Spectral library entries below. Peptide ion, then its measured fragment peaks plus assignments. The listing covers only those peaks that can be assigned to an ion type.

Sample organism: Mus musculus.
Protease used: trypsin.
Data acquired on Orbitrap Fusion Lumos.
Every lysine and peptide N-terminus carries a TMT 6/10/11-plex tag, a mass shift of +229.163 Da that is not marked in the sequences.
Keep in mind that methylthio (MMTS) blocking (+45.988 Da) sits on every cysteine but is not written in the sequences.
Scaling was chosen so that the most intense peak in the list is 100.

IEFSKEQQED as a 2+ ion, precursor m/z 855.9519
1368.647:31%[y9] 1351.620:4%[y9-17] 1350.637:8%[y9-18] 1239.606:20%[y8] 1192.697:6%[b6]
1092.537:17%[y7] 1063.657:3%[b5] 1005.505:13%[y6] 847.439:47%[parent-17(2+)] 846.946:38%[parent-18(2+)]
789.433:55%[b9(2+)] 724.912:47%[b8(2+)] 721.409:4%[internal EFSK] 706.397:13%[b4] 660.882:44%[b7(2+)]
619.366:16%[b3] 596.853:40%[b6(2+)] 591.370:8%[a3] 532.332:15%[b5(2+)] 472.297:41%[b2]
444.302:8%[a2] 373.136:4%[y3-18] 343.254:37%[b1] 315.259:33%[a1] 230.170:100%[cleaved tag]
Est. probability: 99%

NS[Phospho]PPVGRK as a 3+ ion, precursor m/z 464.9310
785.518:4%[y5] 768.492:5%[y5-17] 671.440:6%[y4-17] 572.371:22%[y3-17] 511.211:7%[b2]
510.287:5%[b3-98] 507.303:3%[internal PPVGR] 483.216:4%[a2] 476.300:4%[y7-98(2+)] 441.789:100%[y6(2+)]
432.271:70%[parent-98(3+)] 413.234:62%[b2-98] 393.263:8%[y5(2+)] 384.750:4%[y5-17(2+)] 376.276:14%[y1]
344.213:12%[b1] 316.218:4%[a1] 230.170:43%[cleaved tag]
Est. probability: 95%